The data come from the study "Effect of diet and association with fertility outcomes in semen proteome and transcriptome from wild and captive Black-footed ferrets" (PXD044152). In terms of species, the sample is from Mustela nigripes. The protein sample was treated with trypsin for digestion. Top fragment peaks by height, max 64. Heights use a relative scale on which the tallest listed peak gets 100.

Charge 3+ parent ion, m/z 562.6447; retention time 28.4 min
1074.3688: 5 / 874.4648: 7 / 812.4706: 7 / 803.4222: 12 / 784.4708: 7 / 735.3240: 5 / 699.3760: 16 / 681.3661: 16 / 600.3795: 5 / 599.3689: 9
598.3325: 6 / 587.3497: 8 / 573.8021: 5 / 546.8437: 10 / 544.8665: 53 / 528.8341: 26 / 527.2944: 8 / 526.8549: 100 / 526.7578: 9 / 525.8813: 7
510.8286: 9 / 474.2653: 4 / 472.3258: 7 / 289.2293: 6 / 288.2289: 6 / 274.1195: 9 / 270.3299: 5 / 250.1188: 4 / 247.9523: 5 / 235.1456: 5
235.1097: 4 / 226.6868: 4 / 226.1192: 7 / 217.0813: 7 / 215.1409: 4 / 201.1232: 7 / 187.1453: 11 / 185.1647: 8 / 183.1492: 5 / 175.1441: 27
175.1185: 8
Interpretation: RQELATLASELQAQK (high)
Precursor mass error: +0.9 ppm
Matched intensity: 19%
Cleavages seen: 7 of 14
Protein: Periplakin (PPL, M3YTV4)
Order not fixed by the main ion series: R1-L4, S9-E10, Q12-K15
Peaks accounted for:
y4 474.2653
b4 527.2944
y5 587.3497
b5 598.3325
b6-18 681.3661
b6 699.3760
a7 784.4708
y7 803.4222
b7 812.4706
y8 874.4648